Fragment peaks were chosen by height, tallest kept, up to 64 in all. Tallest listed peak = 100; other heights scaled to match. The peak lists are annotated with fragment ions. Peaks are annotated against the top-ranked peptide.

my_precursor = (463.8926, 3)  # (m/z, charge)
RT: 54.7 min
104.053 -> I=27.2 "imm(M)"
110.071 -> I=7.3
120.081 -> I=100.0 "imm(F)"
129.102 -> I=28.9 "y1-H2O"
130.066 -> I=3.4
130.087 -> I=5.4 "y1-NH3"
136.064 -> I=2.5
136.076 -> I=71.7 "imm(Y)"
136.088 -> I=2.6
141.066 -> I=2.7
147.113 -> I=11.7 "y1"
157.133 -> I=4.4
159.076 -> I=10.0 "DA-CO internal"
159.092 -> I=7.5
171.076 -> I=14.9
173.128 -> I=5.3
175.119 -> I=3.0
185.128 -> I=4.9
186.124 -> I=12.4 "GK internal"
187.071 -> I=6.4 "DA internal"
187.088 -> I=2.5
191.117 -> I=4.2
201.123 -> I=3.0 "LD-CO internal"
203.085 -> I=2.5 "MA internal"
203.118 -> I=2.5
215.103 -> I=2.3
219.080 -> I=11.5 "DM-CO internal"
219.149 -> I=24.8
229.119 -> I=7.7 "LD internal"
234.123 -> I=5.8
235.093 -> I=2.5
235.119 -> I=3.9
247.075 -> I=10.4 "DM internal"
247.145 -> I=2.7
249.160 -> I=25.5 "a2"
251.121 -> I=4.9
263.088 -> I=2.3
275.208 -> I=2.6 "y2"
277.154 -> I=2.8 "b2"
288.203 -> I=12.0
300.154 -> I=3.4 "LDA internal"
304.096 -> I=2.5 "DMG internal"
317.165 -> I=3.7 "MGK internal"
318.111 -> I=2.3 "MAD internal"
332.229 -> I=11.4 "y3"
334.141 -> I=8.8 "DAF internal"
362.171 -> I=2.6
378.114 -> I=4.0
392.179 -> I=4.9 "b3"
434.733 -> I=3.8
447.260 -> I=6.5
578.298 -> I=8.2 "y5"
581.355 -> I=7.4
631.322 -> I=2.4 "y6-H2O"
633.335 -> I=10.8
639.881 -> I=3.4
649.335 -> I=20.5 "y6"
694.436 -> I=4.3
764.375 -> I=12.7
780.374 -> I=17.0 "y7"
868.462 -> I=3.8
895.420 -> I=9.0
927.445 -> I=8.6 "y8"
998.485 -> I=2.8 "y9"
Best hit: YLDAFMADMGKK
Match confidence: strong, 90%
Modified residues: none; Chemical formula: C62H96N14O18S2; Theoretical neutral mass: 1388.6468 Da; Precursor error: +6.6 ppm; Explained intensity: 69%; Cleavages seen: 9 of 11; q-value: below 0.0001; Measured neutral mass: 1388.656 Da

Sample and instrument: The sample originates from Maribacter sp. MAR_2009_72. Recorded for this sample: strain: MAR_2009_72 (DSM 29384); material: cells; medium: HaHa_100V with 0.3 g/L casamino acids; treatment: galactose; dose: 2 g/L; time: harvest at OD600 0.25. Proteins were cut into peptides with trypsin. Spectra were acquired by HCD fragmentation; the instrument was Q Exactive HF.